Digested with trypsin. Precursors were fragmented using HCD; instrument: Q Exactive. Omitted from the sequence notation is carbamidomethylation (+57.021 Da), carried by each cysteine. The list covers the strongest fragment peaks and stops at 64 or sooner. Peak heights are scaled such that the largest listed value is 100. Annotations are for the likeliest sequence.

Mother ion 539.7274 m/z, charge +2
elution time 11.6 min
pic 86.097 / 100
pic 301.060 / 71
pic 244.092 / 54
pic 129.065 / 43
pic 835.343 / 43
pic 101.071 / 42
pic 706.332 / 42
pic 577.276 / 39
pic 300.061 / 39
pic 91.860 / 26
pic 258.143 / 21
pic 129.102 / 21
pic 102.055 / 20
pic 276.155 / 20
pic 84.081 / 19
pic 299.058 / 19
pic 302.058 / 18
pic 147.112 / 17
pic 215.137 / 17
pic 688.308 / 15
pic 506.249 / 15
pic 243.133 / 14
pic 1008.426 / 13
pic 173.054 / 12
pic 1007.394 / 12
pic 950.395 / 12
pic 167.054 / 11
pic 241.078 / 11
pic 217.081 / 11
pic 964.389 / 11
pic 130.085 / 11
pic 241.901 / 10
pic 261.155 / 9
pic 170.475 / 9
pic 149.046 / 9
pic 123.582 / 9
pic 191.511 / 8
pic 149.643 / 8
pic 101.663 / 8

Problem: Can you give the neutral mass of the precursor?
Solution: First m/z − 1.00728, then × 2: 1077.440 Da.

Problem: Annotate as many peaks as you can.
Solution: y1 at 147.112 | y2 at 276.155 | y4 at 506.249 | y5 at 577.276 | y6 at 706.332 | y8 at 950.395 | b2 at 129.065 | b3 at 244.092 | y1-H2O at 129.102 | y1-NH3 at 130.085 | y2-H2O at 258.143 | y6-H2O at 688.308 | a2 at 101.071 | imm. K-NH3 at 84.081 | imm. E at 102.055

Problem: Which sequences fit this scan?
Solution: AGDEEATEEK (secure)